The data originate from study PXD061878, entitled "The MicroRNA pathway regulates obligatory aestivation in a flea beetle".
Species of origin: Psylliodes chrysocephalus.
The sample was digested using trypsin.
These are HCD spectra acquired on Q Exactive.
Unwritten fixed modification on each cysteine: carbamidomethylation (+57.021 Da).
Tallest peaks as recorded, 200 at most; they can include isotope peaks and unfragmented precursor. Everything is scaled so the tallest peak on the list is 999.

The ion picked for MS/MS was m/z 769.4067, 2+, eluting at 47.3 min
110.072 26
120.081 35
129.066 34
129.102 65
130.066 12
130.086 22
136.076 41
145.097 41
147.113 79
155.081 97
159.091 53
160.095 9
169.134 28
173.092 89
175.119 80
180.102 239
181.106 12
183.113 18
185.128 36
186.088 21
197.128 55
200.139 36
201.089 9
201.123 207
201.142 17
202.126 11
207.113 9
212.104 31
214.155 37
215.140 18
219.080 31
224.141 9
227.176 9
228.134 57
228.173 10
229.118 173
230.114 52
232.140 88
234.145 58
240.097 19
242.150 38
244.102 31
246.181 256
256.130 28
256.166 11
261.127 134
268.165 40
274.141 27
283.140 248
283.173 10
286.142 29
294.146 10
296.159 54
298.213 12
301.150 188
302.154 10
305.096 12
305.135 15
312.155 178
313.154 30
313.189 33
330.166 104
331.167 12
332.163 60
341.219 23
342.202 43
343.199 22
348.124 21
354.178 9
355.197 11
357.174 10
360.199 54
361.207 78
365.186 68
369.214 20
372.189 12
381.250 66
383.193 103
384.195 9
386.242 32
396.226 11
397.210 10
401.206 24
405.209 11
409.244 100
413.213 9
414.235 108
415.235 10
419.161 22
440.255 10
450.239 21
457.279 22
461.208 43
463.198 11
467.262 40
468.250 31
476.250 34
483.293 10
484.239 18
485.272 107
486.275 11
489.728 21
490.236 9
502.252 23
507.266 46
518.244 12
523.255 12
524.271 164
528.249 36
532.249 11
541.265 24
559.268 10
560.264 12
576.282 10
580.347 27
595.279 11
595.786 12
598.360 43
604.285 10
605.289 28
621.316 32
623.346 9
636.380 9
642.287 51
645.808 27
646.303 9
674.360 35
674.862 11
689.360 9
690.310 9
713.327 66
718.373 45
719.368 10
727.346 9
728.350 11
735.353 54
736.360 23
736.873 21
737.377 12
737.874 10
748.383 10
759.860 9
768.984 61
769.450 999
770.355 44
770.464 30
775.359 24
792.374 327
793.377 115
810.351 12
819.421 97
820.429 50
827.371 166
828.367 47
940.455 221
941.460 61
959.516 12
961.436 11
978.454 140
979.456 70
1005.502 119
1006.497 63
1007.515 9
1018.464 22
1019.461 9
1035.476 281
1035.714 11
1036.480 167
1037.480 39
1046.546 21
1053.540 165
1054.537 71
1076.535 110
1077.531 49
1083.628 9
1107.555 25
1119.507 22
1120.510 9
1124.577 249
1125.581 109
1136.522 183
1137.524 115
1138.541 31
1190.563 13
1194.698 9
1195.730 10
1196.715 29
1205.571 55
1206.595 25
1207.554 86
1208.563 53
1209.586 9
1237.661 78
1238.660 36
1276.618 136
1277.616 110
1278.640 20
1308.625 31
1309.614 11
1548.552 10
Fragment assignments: y1 +K (147.113); y2 +S (234.145); y3 +M (365.186); y4 +Y (528.249); y5 +N (642.287); y6 +A (713.327); y7 +N (827.371); y8 +L (940.455); y9 +I (1053.540); y10 +A (1124.577); y11 +I (1237.661); b2 +AT (173.092); b3 +Q (301.150); b4 +I (414.235); b5 +A (485.272); b6 +I (598.360); y1-H2O (129.102); y1-NH3 (130.086); y7-NH3 (810.351); y10-NH3 (1107.555); y12-H2O(2+) (674.360); b2-H2O (155.081); b3-H2O (283.140); b4-H2O (396.226); b4-NH3 (397.210); b5-H2O (467.262); b5-NH3 (468.250); b6-H2O (580.347); a2 (145.097); a4 (386.242); a5 (457.279); int IAI (298.213); int QIA (313.189); int ILN (341.219); int TQI (343.199); int LNAN (413.213); imm(Y) (136.076); b3 iso1 (302.154); b4 iso1 (415.235); b5 iso1 (486.275); y12-H2O(2+) iso1 (674.862); y7 iso1 (828.367); y8 iso1 (941.460); y9 iso1 (1054.537); y10 iso1 (1125.581); y11 iso1 (1238.660)
Match: ATQIAILNANYMSK
Estimated confidence: 99%
Mods: none | Elemental formula: C67H112N18O21S | Theoretical neutral mass: 1536.7970 Da | Matched intensity: 28% | Cleavages seen: 12 of 13 | Neutral mass: 1536.799 Da | Order not fixed by the main ion series: A1-T2